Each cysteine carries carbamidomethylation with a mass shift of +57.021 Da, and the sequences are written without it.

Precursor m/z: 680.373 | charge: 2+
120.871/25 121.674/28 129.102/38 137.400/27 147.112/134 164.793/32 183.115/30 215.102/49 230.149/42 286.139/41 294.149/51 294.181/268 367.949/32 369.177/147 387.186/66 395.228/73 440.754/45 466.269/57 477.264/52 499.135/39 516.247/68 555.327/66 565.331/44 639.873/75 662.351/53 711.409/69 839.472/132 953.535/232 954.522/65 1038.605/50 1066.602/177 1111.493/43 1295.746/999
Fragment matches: 147.11 is y1+ +K; 294.15 is y2+ +M(+15.99); 555.33 is b5+; 711.41 is b7+ +GV; 839.47 is b8+ +Q; 953.54 is b9+ +N; 477.26 is b9++; 1066.60 is b10+ +L; 129.10 is y1-H2O+; 230.15 is y2-CH4SO+; 1038.61 is a10+
Candidates, best first:
1. GRDLIGVQNLM(+15.99)K, probability 0.99
Mods: oxidation on M11; Chemical formula: C57H102N18O18S; Theoretical neutral mass: 1358.7340 Da; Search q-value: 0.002; Measured neutral mass: 1358.731 Da; Order not shown by the fragments: G1-I5, G6-V7

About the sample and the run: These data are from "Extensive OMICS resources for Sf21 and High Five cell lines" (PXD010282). Organisms in this study: Spodoptera frugiperda and Trichoplusia ni. Sample details: strain: High Five; material: cells; extract: tryptic peptides, high pH reversed-phase prefractionated; method: MaxQuant Andromeda peak list, HCD FTMS. Proteins were cut into peptides with trypsin. Fragment m/z values are singly charged equivalents where a charge could be assigned, and as recorded otherwise.